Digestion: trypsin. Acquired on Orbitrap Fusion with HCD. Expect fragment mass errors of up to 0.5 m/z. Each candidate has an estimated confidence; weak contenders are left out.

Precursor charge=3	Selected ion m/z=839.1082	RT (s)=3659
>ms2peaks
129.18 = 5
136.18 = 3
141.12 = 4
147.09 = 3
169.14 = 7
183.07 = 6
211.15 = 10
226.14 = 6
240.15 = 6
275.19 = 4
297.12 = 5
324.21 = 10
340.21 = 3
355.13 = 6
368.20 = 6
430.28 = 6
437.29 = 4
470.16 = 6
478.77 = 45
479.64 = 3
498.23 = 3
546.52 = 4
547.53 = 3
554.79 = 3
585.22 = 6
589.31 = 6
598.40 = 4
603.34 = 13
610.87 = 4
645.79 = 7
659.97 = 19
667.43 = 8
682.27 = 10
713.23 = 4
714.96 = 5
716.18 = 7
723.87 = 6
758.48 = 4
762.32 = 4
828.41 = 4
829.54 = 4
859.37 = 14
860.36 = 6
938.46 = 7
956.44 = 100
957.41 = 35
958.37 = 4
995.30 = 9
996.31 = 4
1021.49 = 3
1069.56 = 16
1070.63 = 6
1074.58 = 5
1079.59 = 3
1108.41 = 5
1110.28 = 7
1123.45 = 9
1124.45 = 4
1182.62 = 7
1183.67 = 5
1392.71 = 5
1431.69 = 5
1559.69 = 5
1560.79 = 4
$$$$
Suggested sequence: GAPAADDDKGPQPLLLPPSTALDGAK (99%)
Formula: C110H179N29O38
Theoretical neutral mass: 2514.2966 Da
Precursor mass error: +2.5 ppm
Cleavages seen: 14 of 25
Order not fixed by the main ion series: G1-P3, K9-P11, S19-D23, G24-A25
Identified fragments: 147.09 -> y1, 226.14 -> b3, 275.19 -> y3, 297.12 -> b4, 368.20 -> b5, 430.28 -> y9^2, 478.77 -> y10^2, 498.23 -> b11^2, 610.87 -> b13^2, 667.43 -> b14^2, 713.23 -> b8, 723.87 -> b15^2, 762.32 -> y8, 859.37 -> y9, 860.36 -> y9+i, 938.46 -> y10-H2O, 956.44 -> y10, 957.41 -> y10+i, 995.30 -> b11, 996.31 -> b11+i, 1069.56 -> y11, 1070.63 -> y11+i, 1074.58 -> y21^2, 1110.28 -> y22^2, 1123.45 -> b12, 1124.45 -> b12+i, 1182.62 -> y12, 1183.67 -> y12+i, 1392.71 -> y14, 1559.69 -> b16, 1560.79 -> b16+i